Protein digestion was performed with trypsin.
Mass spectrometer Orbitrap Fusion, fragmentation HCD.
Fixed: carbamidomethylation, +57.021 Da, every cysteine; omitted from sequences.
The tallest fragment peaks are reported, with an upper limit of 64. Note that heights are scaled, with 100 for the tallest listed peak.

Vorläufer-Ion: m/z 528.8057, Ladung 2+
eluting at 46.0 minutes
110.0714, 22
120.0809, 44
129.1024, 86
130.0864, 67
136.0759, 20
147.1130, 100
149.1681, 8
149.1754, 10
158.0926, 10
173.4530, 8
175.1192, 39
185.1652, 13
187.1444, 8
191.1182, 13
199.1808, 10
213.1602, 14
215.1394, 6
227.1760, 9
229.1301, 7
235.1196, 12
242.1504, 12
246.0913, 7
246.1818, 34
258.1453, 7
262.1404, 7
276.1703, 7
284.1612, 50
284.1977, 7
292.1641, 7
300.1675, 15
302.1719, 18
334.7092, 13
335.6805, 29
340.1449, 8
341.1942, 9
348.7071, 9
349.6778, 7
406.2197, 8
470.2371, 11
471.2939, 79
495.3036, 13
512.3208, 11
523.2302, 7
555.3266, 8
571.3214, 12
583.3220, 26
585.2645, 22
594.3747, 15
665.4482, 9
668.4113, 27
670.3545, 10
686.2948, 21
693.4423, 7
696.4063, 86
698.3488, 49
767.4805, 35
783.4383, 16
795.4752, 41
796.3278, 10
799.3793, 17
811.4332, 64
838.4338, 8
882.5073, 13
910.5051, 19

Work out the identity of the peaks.
- y1-H2O, 129.1024
- y1-NH3, 130.0864
- y1, 147.1130
- y2, 246.1818
- int(PSR), 341.1942
- b6²⁺, 349.6778
- b7²⁺, 406.2197
- int(PSRE), 470.2371
- y8²⁺, 471.2939
- int(REIL), 512.3208
- int(PSREI), 583.3220
- b5, 585.2645
- a6, 670.3545
- int(PSREIL), 696.4063
- b6, 698.3488
- a7, 783.4383
- b7, 811.4332
- a8, 882.5073
- b8, 910.5051

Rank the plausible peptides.
DPSREILVK, 99%

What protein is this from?
RelA/SpoT family protein (relA, D5RBD6), residues 627 to 635.